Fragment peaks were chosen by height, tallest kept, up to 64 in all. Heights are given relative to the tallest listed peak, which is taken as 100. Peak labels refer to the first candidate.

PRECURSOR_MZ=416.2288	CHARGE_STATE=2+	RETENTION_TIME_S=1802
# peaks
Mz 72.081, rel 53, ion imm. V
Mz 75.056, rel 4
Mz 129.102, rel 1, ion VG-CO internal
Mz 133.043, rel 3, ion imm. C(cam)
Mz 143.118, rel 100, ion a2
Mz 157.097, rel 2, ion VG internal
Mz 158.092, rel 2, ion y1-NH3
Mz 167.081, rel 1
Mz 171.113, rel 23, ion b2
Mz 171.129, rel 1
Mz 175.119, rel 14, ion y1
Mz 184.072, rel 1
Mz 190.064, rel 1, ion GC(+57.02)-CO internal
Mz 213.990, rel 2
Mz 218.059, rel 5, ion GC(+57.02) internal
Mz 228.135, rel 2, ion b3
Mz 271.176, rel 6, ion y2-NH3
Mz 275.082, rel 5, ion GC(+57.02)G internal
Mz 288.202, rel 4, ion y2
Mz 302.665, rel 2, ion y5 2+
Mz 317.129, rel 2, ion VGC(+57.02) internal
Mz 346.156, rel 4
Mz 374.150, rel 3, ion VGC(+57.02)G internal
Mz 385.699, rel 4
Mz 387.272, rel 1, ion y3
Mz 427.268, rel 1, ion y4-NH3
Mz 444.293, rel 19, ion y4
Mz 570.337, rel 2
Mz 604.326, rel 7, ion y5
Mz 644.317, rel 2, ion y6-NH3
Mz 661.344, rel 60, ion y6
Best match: AVGC(+57.02)GVLR [very high, 99%]
Theoretical neutral mass: 830.4433 Da; Error: -0.3 ppm; Matched intensity: 94%; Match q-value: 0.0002; Measured neutral mass: 830.443 Da; Residues the ladder does not order: A1-V2

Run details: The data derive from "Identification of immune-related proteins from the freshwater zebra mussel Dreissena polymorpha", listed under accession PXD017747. The specimen is from Dreissena polymorpha. The peptides result from digestion with trypsin. Acquisition was done on Q Exactive HF.